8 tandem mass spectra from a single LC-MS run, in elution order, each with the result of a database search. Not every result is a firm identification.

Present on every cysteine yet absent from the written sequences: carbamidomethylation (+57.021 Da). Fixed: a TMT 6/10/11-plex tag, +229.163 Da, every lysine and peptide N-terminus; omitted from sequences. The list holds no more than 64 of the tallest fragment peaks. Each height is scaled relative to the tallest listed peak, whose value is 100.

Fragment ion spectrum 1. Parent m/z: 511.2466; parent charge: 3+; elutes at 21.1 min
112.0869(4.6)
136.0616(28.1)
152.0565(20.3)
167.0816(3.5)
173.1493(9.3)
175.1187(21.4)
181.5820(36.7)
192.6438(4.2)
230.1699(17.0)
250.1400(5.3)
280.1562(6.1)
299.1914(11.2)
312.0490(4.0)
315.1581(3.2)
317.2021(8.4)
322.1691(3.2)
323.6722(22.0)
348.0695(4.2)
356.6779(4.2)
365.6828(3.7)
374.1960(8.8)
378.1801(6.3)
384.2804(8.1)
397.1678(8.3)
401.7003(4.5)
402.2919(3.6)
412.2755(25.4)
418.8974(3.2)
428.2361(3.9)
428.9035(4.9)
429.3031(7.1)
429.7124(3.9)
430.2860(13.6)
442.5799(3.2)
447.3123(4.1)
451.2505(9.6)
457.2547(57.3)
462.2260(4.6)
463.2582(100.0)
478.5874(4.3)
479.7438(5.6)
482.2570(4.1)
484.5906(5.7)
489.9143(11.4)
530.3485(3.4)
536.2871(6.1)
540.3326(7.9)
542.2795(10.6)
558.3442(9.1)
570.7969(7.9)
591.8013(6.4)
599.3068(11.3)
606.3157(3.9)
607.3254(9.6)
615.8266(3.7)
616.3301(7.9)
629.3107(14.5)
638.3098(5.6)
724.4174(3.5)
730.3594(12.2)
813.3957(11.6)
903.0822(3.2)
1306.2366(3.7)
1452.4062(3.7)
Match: S[Phospho]IQM[Oxidation]TSNNRR (firm)
Fragment matches:
112.0869(4.6) Imm-R-NH3
136.0616(28.1) n/a
152.0565(20.3) n/a
167.0816(3.5) n/a
173.1493(9.3) n/a
175.1187(21.4) y1
181.5820(36.7) n/a
192.6438(4.2) n/a
230.1699(17.0) intact tag
250.1400(5.3) n/a
280.1562(6.1) y4^2+
299.1914(11.2) n/a
312.0490(4.0) n/a
315.1581(3.2) y5-NH3^2+
317.2021(8.4) n/a
322.1691(3.2) n/a
323.6722(22.0) y5^2+
348.0695(4.2) n/a
356.6779(4.2) n/a
365.6828(3.7) y6-NH3^2+
374.1960(8.8) y6^2+
378.1801(6.3) n/a
384.2804(8.1) n/a
397.1678(8.3) b1
401.7003(4.5) n/a
402.2919(3.6) n/a
412.2755(25.4) b2-H3PO4
418.8974(3.2) n/a
428.2361(3.9) y3-NH3
428.9035(4.9) n/a
429.3031(7.1) n/a
429.7124(3.9) n/a
430.2860(13.6) n/a
442.5799(3.2) n/a
447.3123(4.1) n/a
451.2505(9.6) n/a
457.2547(57.3) n/a
462.2260(4.6) n/a
463.2582(100.0) n/a
478.5874(4.3) precursor-H3PO4^3+
479.7438(5.6) n/a
482.2570(4.1) a2
484.5906(5.7) n/a
489.9143(11.4) precursor-CH4SO^3+
530.3485(3.4) n/a
536.2871(6.1) n/a
540.3326(7.9) b3-H3PO4
542.2795(10.6) y4-NH3
558.3442(9.1) n/a
570.7969(7.9) n/a
591.8013(6.4) n/a
599.3068(11.3) n/a
606.3157(3.9) n/a
607.3254(9.6) n/a
615.8266(3.7) n/a
616.3301(7.9) n/a
629.3107(14.5) y5-NH3
638.3098(5.6) b3
724.4174(3.5) n/a
730.3594(12.2) y6-NH3
813.3957(11.6) n/a
903.0822(3.2) n/a
1306.2366(3.7) n/a
1452.4062(3.7) n/a

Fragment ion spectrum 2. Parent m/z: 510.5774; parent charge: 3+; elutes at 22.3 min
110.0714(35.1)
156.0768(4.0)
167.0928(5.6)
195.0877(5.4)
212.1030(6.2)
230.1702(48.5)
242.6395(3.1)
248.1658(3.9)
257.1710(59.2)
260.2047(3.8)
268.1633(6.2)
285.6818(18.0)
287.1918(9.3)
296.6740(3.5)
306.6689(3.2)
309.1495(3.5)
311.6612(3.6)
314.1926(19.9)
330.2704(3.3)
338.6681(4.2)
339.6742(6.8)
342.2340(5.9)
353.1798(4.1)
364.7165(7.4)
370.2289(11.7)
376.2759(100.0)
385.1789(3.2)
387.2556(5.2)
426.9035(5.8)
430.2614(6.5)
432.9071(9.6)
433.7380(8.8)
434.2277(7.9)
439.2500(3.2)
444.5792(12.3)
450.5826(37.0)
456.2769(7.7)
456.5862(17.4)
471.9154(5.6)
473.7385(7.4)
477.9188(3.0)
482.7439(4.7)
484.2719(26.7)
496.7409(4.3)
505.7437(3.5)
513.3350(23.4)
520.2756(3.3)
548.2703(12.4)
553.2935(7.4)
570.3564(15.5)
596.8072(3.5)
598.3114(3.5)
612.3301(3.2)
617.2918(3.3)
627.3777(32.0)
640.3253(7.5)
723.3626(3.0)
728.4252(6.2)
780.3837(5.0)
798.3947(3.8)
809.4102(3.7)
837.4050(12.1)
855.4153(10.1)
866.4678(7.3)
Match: GM[Oxidation]NS[Phospho]STGGHK (fair) or GM[Oxidation]NSS[Phospho]TGGHK (speculative)
Fragment matches (first sequence):
110.0714(35.1) Imm-H
156.0768(4.0) n/a
167.0928(5.6) int. GH-CO
195.0877(5.4) int. GH
212.1030(6.2) n/a
230.1702(48.5) intact tag
242.6395(3.1) n/a
248.1658(3.9) n/a
257.1710(59.2) y2^2+
260.2047(3.8) n/a
268.1633(6.2) n/a
285.6818(18.0) y3^2+
287.1918(9.3) b1
296.6740(3.5) n/a
306.6689(3.2) n/a
309.1495(3.5) n/a
311.6612(3.6) n/a
314.1926(19.9) y4^2+
330.2704(3.3) n/a
338.6681(4.2) n/a
339.6742(6.8) n/a
342.2340(5.9) n/a
353.1798(4.1) n/a
364.7165(7.4) y5^2+
370.2289(11.7) b2-CH4SO
376.2759(100.0) y1
385.1789(3.2) n/a
387.2556(5.2) n/a
426.9035(5.8) n/a
430.2614(6.5) n/a
432.9071(9.6) n/a
433.7380(8.8) n/a
434.2277(7.9) b2
439.2500(3.2) n/a
444.5792(12.3) n/a
450.5826(37.0) n/a
456.2769(7.7) n/a
456.5862(17.4) n/a
471.9154(5.6) n/a
473.7385(7.4) n/a
477.9188(3.0) precursor-H3PO4^3+
482.7439(4.7) n/a
484.2719(26.7) b3-CH4SO
496.7409(4.3) n/a
505.7437(3.5) n/a
513.3350(23.4) y2
520.2756(3.3) a3
548.2703(12.4) b3
553.2935(7.4) n/a
570.3564(15.5) y3
596.8072(3.5) n/a
598.3114(3.5) n/a
612.3301(3.2) n/a
617.2918(3.3) b4-H3PO4
627.3777(32.0) y4
640.3253(7.5) n/a
723.3626(3.0) n/a
728.4252(6.2) y5
780.3837(5.0) n/a
798.3947(3.8) n/a
809.4102(3.7) n/a
837.4050(12.1) n/a
855.4153(10.1) n/a
866.4678(7.3) n/a

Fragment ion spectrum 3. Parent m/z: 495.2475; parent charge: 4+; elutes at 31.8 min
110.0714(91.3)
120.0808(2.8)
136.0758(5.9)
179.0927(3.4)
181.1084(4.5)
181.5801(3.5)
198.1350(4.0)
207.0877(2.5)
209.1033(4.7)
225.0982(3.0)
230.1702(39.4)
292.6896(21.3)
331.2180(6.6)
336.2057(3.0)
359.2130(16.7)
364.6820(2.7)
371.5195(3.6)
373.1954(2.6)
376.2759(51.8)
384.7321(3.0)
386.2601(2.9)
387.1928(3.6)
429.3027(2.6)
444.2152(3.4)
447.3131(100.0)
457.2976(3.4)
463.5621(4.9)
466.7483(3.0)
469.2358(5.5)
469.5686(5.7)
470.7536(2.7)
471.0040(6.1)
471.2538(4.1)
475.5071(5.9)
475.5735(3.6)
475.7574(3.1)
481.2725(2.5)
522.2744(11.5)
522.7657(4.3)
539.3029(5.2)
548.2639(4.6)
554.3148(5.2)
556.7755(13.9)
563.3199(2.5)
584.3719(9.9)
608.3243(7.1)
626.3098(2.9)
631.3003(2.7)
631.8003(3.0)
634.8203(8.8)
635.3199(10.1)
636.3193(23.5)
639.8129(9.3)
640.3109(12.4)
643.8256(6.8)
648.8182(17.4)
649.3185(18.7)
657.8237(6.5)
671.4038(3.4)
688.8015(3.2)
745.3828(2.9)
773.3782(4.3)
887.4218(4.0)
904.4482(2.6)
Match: EYNHNRS[Phospho]PSHAK (firm)
Fragment matches:
110.0714(91.3) Imm-H
120.0808(2.8) n/a
136.0758(5.9) Imm-Y
179.0927(3.4) n/a
181.1084(4.5) int. HA-CO
181.5801(3.5) n/a
198.1350(4.0) n/a
207.0877(2.5) int. SH-H2O
209.1033(4.7) int. HA
225.0982(3.0) int. SH
230.1702(39.4) intact tag
292.6896(21.3) y3^2+
331.2180(6.6) a1
336.2057(3.0) y4^2+
359.2130(16.7) b1
364.6820(2.7) n/a
371.5195(3.6) n/a
373.1954(2.6) n/a
376.2759(51.8) y1
384.7321(3.0) y5^2+
386.2601(2.9) n/a
387.1928(3.6) b4^2+
429.3027(2.6) y2-H2O
444.2152(3.4) b5^2+
447.3131(100.0) y2
457.2976(3.4) n/a
463.5621(4.9) n/a
466.7483(3.0) n/a
469.2358(5.5) n/a
469.5686(5.7) n/a
470.7536(2.7) precursor-H3PO4^4+
471.0040(6.1) n/a
471.2538(4.1) n/a
475.5071(5.9) n/a
475.5735(3.6) n/a
475.7574(3.1) n/a
481.2725(2.5) n/a
522.2744(11.5) b2
522.7657(4.3) n/a
539.3029(5.2) n/a
548.2639(4.6) n/a
554.3148(5.2) y8-H3PO4^2+
556.7755(13.9) b7-H3PO4^2+
563.3199(2.5) n/a
584.3719(9.9) y3
608.3243(7.1) a3
626.3098(2.9) n/a
631.3003(2.7) n/a
631.8003(3.0) n/a
634.8203(8.8) n/a
635.3199(10.1) n/a
636.3193(23.5) b3
639.8129(9.3) n/a
640.3109(12.4) n/a
643.8256(6.8) n/a
648.8182(17.4) b9-H3PO4^2+
649.3185(18.7) b9-H3PO4^2+ 13C
657.8237(6.5) n/a
671.4038(3.4) y4
688.8015(3.2) b9-H2O^2+
745.3828(2.9) a4
773.3782(4.3) b4
887.4218(4.0) b5
904.4482(2.6) n/a

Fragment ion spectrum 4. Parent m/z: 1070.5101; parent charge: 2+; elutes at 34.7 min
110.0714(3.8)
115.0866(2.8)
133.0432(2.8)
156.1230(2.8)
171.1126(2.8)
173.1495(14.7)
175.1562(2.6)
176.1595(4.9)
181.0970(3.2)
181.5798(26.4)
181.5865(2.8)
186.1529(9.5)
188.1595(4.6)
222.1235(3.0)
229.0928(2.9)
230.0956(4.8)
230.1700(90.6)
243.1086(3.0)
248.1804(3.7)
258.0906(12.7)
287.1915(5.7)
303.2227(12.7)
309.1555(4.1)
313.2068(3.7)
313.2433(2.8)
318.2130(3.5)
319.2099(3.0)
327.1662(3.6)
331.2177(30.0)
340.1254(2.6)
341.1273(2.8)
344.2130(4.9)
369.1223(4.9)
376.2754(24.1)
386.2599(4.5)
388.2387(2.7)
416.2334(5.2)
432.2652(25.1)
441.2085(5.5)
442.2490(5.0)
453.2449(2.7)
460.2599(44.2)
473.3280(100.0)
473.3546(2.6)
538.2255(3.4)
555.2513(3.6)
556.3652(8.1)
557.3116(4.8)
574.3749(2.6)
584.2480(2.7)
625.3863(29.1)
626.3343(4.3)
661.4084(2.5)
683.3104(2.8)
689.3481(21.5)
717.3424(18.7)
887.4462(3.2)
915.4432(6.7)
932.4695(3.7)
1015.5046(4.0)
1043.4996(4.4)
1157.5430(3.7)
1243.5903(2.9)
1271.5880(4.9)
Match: TEPCPTQNNQS[Phospho]TPK (fair) or TEPCPTQNNQST[Phospho]PK (speculative)
Fragment matches (first sequence):
110.0714(3.8) n/a
115.0866(2.8) n/a
133.0432(2.8) Imm-C(cam)
156.1230(2.8) n/a
171.1126(2.8) n/a
173.1495(14.7) n/a
175.1562(2.6) n/a
176.1595(4.9) n/a
181.0970(3.2) n/a
181.5798(26.4) n/a
181.5865(2.8) n/a
186.1529(9.5) n/a
188.1595(4.6) n/a
222.1235(3.0) n/a
229.0928(2.9) int. NN
230.0956(4.8) int. PC-CO
230.1700(90.6) intact tag
243.1086(3.0) int. QN
248.1804(3.7) n/a
258.0906(12.7) int. PC
287.1915(5.7) n/a
303.2227(12.7) a1
309.1555(4.1) int. PTQ-H2O
313.2068(3.7) n/a
313.2433(2.8) n/a
318.2130(3.5) n/a
319.2099(3.0) n/a
327.1662(3.6) int. PTQ
331.2177(30.0) b1
340.1254(2.6) n/a
341.1273(2.8) n/a
344.2130(4.9) n/a
369.1223(4.9) n/a
376.2754(24.1) y1
386.2599(4.5) n/a
388.2387(2.7) n/a
416.2334(5.2) n/a
432.2652(25.1) a2
441.2085(5.5) int. PTQN
442.2490(5.0) b2-H2O
453.2449(2.7) n/a
460.2599(44.2) b2
473.3280(100.0) y2
473.3546(2.6) n/a
538.2255(3.4) n/a
555.2513(3.6) int. PTQNN
556.3652(8.1) y3-H2O
557.3116(4.8) b3
574.3749(2.6) y3
584.2480(2.7) int. PCPTQ
625.3863(29.1) n/a
626.3343(4.3) n/a
661.4084(2.5) n/a
683.3104(2.8) int. PTQNNQ
689.3481(21.5) a4
717.3424(18.7) b4
887.4462(3.2) a6
915.4432(6.7) b6
932.4695(3.7) n/a
1015.5046(4.0) a7
1043.4996(4.4) b7
1157.5430(3.7) b8
1243.5903(2.9) a9
1271.5880(4.9) b9

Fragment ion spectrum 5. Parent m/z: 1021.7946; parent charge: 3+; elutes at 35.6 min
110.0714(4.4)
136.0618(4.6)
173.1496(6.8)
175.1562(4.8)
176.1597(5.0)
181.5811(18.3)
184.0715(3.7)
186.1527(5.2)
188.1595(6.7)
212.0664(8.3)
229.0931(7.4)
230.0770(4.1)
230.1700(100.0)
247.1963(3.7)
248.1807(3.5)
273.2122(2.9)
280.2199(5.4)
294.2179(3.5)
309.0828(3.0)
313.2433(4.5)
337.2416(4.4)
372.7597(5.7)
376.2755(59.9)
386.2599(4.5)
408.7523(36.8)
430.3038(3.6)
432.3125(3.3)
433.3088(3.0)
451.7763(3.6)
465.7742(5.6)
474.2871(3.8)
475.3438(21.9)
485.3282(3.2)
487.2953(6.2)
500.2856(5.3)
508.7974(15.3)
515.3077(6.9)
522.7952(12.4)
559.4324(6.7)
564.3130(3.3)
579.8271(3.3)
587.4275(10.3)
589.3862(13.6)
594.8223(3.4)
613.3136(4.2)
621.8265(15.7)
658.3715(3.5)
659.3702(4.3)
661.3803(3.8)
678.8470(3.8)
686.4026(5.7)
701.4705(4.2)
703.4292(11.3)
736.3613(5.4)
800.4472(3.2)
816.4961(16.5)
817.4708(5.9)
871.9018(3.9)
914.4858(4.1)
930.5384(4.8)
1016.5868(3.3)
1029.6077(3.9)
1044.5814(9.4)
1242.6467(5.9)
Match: KNDNNM[Oxidation]DNDS[Phospho]SDNNNNNNVK (tentative) or KNDNNM[Oxidation]DNDSS[Phospho]DNNNNNNVK (tentative)
Fragment matches (first sequence):
110.0714(4.4) n/a
136.0618(4.6) n/a
173.1496(6.8) n/a
175.1562(4.8) n/a
176.1597(5.0) n/a
181.5811(18.3) n/a
184.0715(3.7) n/a
186.1527(5.2) n/a
188.1595(6.7) n/a
212.0664(8.3) n/a
229.0931(7.4) int. NN
230.0770(4.1) int. ND
230.1700(100.0) intact tag
247.1963(3.7) n/a
248.1807(3.5) n/a
273.2122(2.9) n/a
280.2199(5.4) n/a
294.2179(3.5) b1^2+
309.0828(3.0) n/a
313.2433(4.5) n/a
337.2416(4.4) n/a
372.7597(5.7) n/a
376.2755(59.9) y1
386.2599(4.5) n/a
408.7523(36.8) b3^2+
430.3038(3.6) n/a
432.3125(3.3) n/a
433.3088(3.0) n/a
451.7763(3.6) n/a
465.7742(5.6) b4^2+
474.2871(3.8) n/a
475.3438(21.9) y2
485.3282(3.2) n/a
487.2953(6.2) n/a
500.2856(5.3) n/a
508.7974(15.3) n/a
515.3077(6.9) n/a
522.7952(12.4) b5^2+
559.4324(6.7) a1
564.3130(3.3) n/a
579.8271(3.3) n/a
587.4275(10.3) b1
589.3862(13.6) y3
594.8223(3.4) n/a
613.3136(4.2) n/a
621.8265(15.7) n/a
658.3715(3.5) n/a
659.3702(4.3) n/a
661.3803(3.8) n/a
678.8470(3.8) n/a
686.4026(5.7) y4-NH3
701.4705(4.2) b2
703.4292(11.3) y4
736.3613(5.4) n/a
800.4472(3.2) y5-NH3
816.4961(16.5) b3
817.4708(5.9) y5
871.9018(3.9) n/a
914.4858(4.1) y6-NH3
930.5384(4.8) b4
1016.5868(3.3) a5
1029.6077(3.9) n/a
1044.5814(9.4) b5
1242.6467(5.9) b7-CH4SO

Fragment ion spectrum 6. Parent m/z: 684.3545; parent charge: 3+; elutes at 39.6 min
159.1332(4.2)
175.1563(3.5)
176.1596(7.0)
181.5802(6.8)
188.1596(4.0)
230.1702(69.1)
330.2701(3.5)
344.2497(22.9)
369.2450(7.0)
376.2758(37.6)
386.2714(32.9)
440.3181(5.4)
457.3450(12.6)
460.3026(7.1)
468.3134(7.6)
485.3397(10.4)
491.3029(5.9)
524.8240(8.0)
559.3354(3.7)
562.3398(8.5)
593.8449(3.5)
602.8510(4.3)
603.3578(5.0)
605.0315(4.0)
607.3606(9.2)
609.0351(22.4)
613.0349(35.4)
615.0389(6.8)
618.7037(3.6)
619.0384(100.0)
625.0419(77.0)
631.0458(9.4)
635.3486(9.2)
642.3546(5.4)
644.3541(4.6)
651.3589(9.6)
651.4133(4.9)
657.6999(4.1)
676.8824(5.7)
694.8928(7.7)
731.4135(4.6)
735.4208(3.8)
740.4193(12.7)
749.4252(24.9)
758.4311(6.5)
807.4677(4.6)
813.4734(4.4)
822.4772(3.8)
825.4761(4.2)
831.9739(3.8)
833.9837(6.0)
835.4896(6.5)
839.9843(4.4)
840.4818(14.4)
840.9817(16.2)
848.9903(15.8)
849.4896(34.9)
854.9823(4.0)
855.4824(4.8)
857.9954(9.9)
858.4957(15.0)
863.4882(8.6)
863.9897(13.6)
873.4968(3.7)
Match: RVPS[Phospho]SS[Phospho]EKADK (good) or RVPS[Phospho]S[Phospho]SEKADK (speculative) or RVPSS[Phospho]S[Phospho]EKADK (speculative)
Fragment matches (first sequence):
159.1332(4.2) n/a
175.1563(3.5) n/a
176.1596(7.0) n/a
181.5802(6.8) n/a
188.1596(4.0) n/a
230.1702(69.1) intact tag
330.2701(3.5) n/a
344.2497(22.9) n/a
369.2450(7.0) n/a
376.2758(37.6) y1
386.2714(32.9) b1
440.3181(5.4) n/a
457.3450(12.6) a2
460.3026(7.1) y4^2+
468.3134(7.6) b2-NH3
485.3397(10.4) b2
491.3029(5.9) y2
524.8240(8.0) y5^2+
559.3354(3.7) y6-H3PO4^2+
562.3398(8.5) y3
593.8449(3.5) n/a
602.8510(4.3) y7-H3PO4^2+
603.3578(5.0) y7-H3PO4^2+ 13C
605.0315(4.0) n/a
607.3606(9.2) n/a
609.0351(22.4) n/a
613.0349(35.4) n/a
615.0389(6.8) n/a
618.7037(3.6) n/a
619.0384(100.0) n/a
625.0419(77.0) n/a
631.0458(9.4) n/a
635.3486(9.2) n/a
642.3546(5.4) n/a
644.3541(4.6) n/a
651.3589(9.6) n/a
651.4133(4.9) b4-H3PO4
657.6999(4.1) n/a
676.8824(5.7) n/a
694.8928(7.7) n/a
731.4135(4.6) n/a
735.4208(3.8) n/a
740.4193(12.7) n/a
749.4252(24.9) n/a
758.4311(6.5) n/a
807.4677(4.6) n/a
813.4734(4.4) n/a
822.4772(3.8) n/a
825.4761(4.2) n/a
831.9739(3.8) n/a
833.9837(6.0) n/a
835.4896(6.5) n/a
839.9843(4.4) n/a
840.4818(14.4) n/a
840.9817(16.2) n/a
848.9903(15.8) n/a
849.4896(34.9) n/a
854.9823(4.0) n/a
855.4824(4.8) n/a
857.9954(9.9) n/a
858.4957(15.0) n/a
863.4882(8.6) n/a
863.9897(13.6) n/a
873.4968(3.7) n/a

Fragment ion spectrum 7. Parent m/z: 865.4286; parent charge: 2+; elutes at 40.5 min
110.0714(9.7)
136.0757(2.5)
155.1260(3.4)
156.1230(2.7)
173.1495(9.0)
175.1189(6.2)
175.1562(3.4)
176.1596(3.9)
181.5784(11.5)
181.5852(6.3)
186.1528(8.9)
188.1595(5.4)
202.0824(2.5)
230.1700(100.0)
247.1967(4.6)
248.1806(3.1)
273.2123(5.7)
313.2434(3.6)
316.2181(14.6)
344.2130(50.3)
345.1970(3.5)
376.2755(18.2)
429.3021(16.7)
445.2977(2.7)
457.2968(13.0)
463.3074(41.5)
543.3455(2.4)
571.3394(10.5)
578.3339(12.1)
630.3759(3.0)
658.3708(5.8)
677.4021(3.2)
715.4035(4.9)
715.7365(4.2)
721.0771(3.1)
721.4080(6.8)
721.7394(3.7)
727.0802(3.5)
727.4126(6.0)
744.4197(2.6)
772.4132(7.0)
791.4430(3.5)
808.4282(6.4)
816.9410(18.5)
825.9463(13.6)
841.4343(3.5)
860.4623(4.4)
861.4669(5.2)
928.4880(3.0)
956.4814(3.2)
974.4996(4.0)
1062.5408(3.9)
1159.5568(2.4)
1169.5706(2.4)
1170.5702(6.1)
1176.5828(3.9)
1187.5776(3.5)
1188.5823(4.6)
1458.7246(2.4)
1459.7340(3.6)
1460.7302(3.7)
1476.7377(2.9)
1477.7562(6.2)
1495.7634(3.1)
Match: NINSNS[Phospho]NVDSK (firm)
Fragment matches:
110.0714(9.7) n/a
136.0757(2.5) n/a
155.1260(3.4) n/a
156.1230(2.7) n/a
173.1495(9.0) n/a
175.1189(6.2) n/a
175.1562(3.4) n/a
176.1596(3.9) n/a
181.5784(11.5) n/a
181.5852(6.3) n/a
186.1528(8.9) n/a
188.1595(5.4) n/a
202.0824(2.5) n/a
230.1700(100.0) intact tag
247.1967(4.6) n/a
248.1806(3.1) n/a
273.2123(5.7) n/a
313.2434(3.6) n/a
316.2181(14.6) a1
344.2130(50.3) b1
345.1970(3.5) n/a
376.2755(18.2) y1
429.3021(16.7) a2
445.2977(2.7) y2-H2O
457.2968(13.0) b2
463.3074(41.5) y2
543.3455(2.4) a3
571.3394(10.5) b3
578.3339(12.1) y3
630.3759(3.0) a4
658.3708(5.8) b4
677.4021(3.2) y4
715.4035(4.9) n/a
715.7365(4.2) n/a
721.0771(3.1) n/a
721.4080(6.8) n/a
721.7394(3.7) n/a
727.0802(3.5) n/a
727.4126(6.0) n/a
744.4197(2.6) a5
772.4132(7.0) b5
791.4430(3.5) y5
808.4282(6.4) n/a
816.9410(18.5) n/a
825.9463(13.6) n/a
841.4343(3.5) b6-H3PO4
860.4623(4.4) y6-H3PO4
861.4669(5.2) n/a
928.4880(3.0) n/a
956.4814(3.2) n/a
974.4996(4.0) n/a
1062.5408(3.9) n/a
1159.5568(2.4) n/a
1169.5706(2.4) b9-H3PO4
1170.5702(6.1) n/a
1176.5828(3.9) n/a
1187.5776(3.5) n/a
1188.5823(4.6) n/a
1458.7246(2.4) n/a
1459.7340(3.6) n/a
1460.7302(3.7) n/a
1476.7377(2.9) n/a
1477.7562(6.2) n/a
1495.7634(3.1) n/a

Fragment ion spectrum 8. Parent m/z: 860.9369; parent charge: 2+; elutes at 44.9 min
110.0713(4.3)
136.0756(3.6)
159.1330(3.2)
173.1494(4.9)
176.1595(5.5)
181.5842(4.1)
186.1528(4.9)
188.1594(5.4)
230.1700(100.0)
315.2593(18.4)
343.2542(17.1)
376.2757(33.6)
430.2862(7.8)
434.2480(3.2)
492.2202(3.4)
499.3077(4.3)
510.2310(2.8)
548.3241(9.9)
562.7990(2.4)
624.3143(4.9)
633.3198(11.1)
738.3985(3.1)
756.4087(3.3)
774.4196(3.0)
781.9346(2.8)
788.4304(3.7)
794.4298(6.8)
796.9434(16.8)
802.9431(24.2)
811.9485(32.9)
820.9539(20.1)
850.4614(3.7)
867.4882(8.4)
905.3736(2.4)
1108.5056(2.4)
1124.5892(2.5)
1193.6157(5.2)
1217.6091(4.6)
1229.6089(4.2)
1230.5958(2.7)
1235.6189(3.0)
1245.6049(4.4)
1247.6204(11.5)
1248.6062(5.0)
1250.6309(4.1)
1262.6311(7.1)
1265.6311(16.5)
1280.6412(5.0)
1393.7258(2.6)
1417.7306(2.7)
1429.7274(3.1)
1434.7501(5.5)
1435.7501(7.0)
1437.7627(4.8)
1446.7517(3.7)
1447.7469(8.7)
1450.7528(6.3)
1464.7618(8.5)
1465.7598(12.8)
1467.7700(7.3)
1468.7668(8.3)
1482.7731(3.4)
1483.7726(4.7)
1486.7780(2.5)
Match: ISS[Phospho]QEYRGDK (firm)
Fragment matches:
110.0713(4.3) n/a
136.0756(3.6) Imm-Y
159.1330(3.2) n/a
173.1494(4.9) n/a
176.1595(5.5) n/a
181.5842(4.1) n/a
186.1528(4.9) n/a
188.1594(5.4) n/a
230.1700(100.0) intact tag
315.2593(18.4) a1
343.2542(17.1) b1
376.2757(33.6) y1
430.2862(7.8) b2
434.2480(3.2) y5^2+
492.2202(3.4) int. YRGD
499.3077(4.3) b3-H3PO4
510.2310(2.8) n/a
548.3241(9.9) y3
562.7990(2.4) y7^2+
624.3143(4.9) b9-H3PO4^2+
633.3198(11.1) n/a
738.3985(3.1) n/a
756.4087(3.3) b5-H3PO4
774.4196(3.0) n/a
781.9346(2.8) n/a
788.4304(3.7) n/a
794.4298(6.8) n/a
796.9434(16.8) n/a
802.9431(24.2) n/a
811.9485(32.9) precursor-H3PO4^2+
820.9539(20.1) n/a
850.4614(3.7) y5-NH3
867.4882(8.4) y5
905.3736(2.4) n/a
1108.5056(2.4) n/a
1124.5892(2.5) y7
1193.6157(5.2) y8-H3PO4
1217.6091(4.6) n/a
1229.6089(4.2) n/a
1230.5958(2.7) n/a
1235.6189(3.0) n/a
1245.6049(4.4) n/a
1247.6204(11.5) b9-H3PO4
1248.6062(5.0) n/a
1250.6309(4.1) n/a
1262.6311(7.1) n/a
1265.6311(16.5) n/a
1280.6412(5.0) y9-H3PO4
1393.7258(2.6) n/a
1417.7306(2.7) n/a
1429.7274(3.1) n/a
1434.7501(5.5) n/a
1435.7501(7.0) n/a
1437.7627(4.8) n/a
1446.7517(3.7) n/a
1447.7469(8.7) n/a
1450.7528(6.3) n/a
1464.7618(8.5) n/a
1465.7598(12.8) n/a
1467.7700(7.3) n/a
1468.7668(8.3) n/a
1482.7731(3.4) n/a
1483.7726(4.7) n/a
1486.7780(2.5) n/a

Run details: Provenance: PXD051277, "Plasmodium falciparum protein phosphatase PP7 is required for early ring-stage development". The sample originates from Plasmodium falciparum 3D7. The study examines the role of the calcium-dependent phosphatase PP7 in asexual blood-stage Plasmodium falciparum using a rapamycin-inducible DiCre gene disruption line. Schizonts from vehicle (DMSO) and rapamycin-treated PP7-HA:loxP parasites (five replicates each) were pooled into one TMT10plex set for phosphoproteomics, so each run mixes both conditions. Sample details: strain: 3D7 DiCre PP7-HA:loxP; material: schizonts (saponin-lysed parasite pellet); medium: RPMI 1640 with Albumax II in human erythrocytes; extract: SMOAC phosphopeptide enrichment, basic reversed-phase fractionation; tmt channels: vehicle (DMSO) vs rapamycin-induced PP7 disruption, 5 each; fraction: fraction 4. Enzyme: trypsin. MS instrument: Orbitrap Eclipse | fragmentation: HCD.